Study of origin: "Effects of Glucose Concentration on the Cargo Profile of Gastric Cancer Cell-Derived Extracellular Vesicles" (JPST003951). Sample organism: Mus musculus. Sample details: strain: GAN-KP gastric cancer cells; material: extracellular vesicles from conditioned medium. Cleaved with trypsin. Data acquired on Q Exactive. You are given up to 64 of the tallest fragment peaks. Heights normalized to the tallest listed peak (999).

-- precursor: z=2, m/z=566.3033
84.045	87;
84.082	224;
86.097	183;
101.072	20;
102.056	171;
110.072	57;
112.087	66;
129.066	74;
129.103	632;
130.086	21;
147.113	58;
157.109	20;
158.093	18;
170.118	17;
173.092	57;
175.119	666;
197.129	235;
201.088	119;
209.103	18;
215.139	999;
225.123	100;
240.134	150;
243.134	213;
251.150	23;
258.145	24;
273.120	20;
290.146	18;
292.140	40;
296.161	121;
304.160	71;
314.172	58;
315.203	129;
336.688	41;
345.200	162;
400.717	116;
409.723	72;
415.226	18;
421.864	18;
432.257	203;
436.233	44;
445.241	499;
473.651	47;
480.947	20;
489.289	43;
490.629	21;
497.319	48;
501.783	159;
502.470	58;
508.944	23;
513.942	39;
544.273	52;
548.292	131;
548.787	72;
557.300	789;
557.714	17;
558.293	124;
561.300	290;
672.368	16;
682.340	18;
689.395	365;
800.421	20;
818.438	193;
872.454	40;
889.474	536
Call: EIAEKEKER, probability 0.99
Molecular formula: C47H82N14O18 | Calculated monoisotopic mass: 1130.5932 Da | Matched intensity: 78% | Bonds covered: 8 of 8 | Protein: Radixin (Rdx, P26043) | Taxon: Mus musculus | Measured neutral mass: 1130.592 Da | Residues whose order the peaks leave open: none
Assignments:
y1: 175.119
y2: 304.160
y3: 432.257
y4: 561.300
y5: 689.395
y5^2: 345.200
y6: 818.438
y6^2: 409.723
y7: 889.474
y7^2: 445.241
y8^2: 501.783
b2: 243.134
b3: 314.172
y1-H2O: 157.109
y1-NH3: 158.093
y3-NH3: 415.226
y4-NH3: 544.273
y5-NH3: 672.368
y5-NH3^2: 336.688
y6-H2O: 800.421
y6-H2O^2: 400.717
y7-NH3: 872.454
y7-H2O^2: 436.233
b2-H2O: 225.123
b3-H2O: 296.161
b6-H2O: 682.340
a1: 102.056
a2: 215.139
precursor-H2O^2: 557.300
AE-CO internal: 173.092
AE internal: 201.088
EK-H2O internal: 240.134
EK internal: 258.145
imm(E-H2O): 84.045
imm(K-NH3): 84.082
imm(L/I): 86.097
imm(R-NH3): 112.087